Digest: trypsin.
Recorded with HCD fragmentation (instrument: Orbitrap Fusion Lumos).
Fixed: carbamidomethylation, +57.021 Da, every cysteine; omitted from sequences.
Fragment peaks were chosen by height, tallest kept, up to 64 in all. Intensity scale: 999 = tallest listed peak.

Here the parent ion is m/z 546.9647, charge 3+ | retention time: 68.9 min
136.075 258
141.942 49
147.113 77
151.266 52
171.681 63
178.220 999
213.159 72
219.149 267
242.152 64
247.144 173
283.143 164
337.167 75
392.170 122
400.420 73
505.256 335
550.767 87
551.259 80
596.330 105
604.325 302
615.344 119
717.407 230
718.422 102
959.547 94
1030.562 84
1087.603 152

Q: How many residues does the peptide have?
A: Number of residues: 14.

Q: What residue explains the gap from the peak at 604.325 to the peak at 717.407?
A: The two peaks differ by 113.082; this matches leucine or isoleucine (L/I), residue mass 113.084.

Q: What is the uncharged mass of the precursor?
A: 1637.872 Da, found by subtracting 1.00728 from the m/z and multiplying the difference by 3.

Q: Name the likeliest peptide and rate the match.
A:
#1 VFYAAGAK(gg)LVLCGR (very high)

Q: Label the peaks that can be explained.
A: 505.256 is y_4 | 604.325 is y_5 | 219.149 is a_2 | 136.075 is imm Y | 717.407 is y_6 | 247.144 is b_2 | 1087.603 is y_9 | 392.170 is y_3 | 615.344 is y_11(2+) | 959.547 is y_7 | 213.159 is internal LV